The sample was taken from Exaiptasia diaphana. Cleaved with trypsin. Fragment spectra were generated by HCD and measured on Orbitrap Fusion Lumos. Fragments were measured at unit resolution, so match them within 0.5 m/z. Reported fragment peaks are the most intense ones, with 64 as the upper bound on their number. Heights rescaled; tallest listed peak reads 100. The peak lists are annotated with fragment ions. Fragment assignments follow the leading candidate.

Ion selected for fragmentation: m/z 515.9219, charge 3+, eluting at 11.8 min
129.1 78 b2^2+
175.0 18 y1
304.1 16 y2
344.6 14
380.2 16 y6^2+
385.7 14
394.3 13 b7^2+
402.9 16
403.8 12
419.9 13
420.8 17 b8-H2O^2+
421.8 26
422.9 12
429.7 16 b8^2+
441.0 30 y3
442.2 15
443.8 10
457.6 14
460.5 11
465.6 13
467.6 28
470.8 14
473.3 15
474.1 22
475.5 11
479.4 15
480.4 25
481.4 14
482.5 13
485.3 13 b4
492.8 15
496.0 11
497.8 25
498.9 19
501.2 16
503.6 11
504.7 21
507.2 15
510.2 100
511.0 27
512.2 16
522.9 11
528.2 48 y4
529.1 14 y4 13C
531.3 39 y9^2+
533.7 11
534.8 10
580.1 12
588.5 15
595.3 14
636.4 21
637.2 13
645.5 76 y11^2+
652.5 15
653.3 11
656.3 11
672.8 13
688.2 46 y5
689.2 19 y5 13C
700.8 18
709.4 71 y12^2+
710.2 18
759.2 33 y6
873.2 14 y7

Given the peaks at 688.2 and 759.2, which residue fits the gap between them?
Measured gap 71.0 versus residue mass 71.0: a match to alanine (A).

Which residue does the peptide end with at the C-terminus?
It is arginine (R).

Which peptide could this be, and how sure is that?
KKLDSTNAC[Carbamidomethyl]SHER
Assignment confidence: 0.99

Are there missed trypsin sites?
2 found, after K1 and K2.